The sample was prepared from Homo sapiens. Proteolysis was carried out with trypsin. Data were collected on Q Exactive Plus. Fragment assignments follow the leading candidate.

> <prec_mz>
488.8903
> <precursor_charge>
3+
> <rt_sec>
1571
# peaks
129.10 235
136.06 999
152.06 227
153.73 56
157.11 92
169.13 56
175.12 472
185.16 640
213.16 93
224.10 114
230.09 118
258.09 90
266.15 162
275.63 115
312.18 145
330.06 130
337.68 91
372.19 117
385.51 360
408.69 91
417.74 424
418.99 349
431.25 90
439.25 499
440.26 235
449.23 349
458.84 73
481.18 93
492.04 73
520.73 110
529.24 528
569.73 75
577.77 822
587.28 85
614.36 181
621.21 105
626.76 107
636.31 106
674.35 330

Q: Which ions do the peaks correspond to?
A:
y1	175.12
y2	312.18
y5	674.35
y5^2	337.68
y10^2	626.76
b2	213.16
y1-18	157.11
y6-98^2	372.19
y9-98^2	529.24
y10-98^2	577.77
a2	185.16
int(PC(+57.02)-28)	230.09
int(PC(+57.02))	258.09

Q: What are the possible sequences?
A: VLPC(+57.02)GPS(+79.97)PQHHR
Confidence in the match: 0.99

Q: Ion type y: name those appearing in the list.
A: y1, y2, y5 and y10.

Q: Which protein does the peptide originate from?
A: FYVE, RhoGEF and PH domain-containing protein 1 (FGD1, P98174), residues 76 to 87.

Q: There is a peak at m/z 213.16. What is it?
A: The annotation at m/z 213.16 is b2, which stands for the first 2 residues (VL), charge 1+.